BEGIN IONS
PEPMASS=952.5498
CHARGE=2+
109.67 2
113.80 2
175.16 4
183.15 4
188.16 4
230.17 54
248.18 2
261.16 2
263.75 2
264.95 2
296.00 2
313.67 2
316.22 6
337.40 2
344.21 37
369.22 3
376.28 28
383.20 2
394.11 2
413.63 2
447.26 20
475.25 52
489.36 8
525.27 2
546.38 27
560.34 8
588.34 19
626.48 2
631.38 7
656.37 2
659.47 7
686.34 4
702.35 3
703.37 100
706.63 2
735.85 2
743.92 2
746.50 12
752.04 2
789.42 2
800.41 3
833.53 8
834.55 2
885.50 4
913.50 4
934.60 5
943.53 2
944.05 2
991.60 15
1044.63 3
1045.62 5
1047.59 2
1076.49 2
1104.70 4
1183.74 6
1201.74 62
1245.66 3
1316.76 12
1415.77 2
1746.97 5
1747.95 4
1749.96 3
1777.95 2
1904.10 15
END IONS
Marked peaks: y1 (376.28), y2 (489.36), y3 (546.38), y4 (659.47), y5 (746.50), y6 (833.53), y8 (991.60), y9 (1104.70), y10 (1201.74), y11 (1316.76), b1 (344.21), b2 (475.25), b3 (588.34), b4 (703.37), b6 (913.50), y10-18 (1183.74), b4-17 (686.34), a1 (316.22), a2 (447.26), a3 (560.34), prec-17^2+ (944.05), prec (1904.10), cleaved tag (230.17)
Peptide candidates:
#1 [TMT6plex]-NMIDPLGTSSLGLK[TMT6plex], confident
Mods: a TMT 6/10/11-plex tag on the N-terminus and a TMT 6/10/11-plex tag on K14
Elemental formula: C78[13C]8H148N18[15N]2O25S
Theoretical neutral mass: 1903.0854 Da
Intensity explained: 82%
Backbone bonds with an ion: 12 of 13
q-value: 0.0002
From protein: Sodium- and chloride-dependent glycine transporter 2 (Slc6a5, Q761V0)
Taxon: Mus musculus
Precursor neutral mass: 1903.085 Da
Order not fixed by the main ion series: G7-T8

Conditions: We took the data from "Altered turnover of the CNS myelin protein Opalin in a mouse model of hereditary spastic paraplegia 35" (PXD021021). The sample is from Mus musculus. Conditions of this sample: material: brain myelin; mixed conditions: wild type and FA2H knockout at 6, 13 and 17 months. Digest: trypsin. Instrument for these spectra: LTQ Orbitrap Velos. Processing: isotope clusters collapsed and converted to charge 1; other peaks left as measured.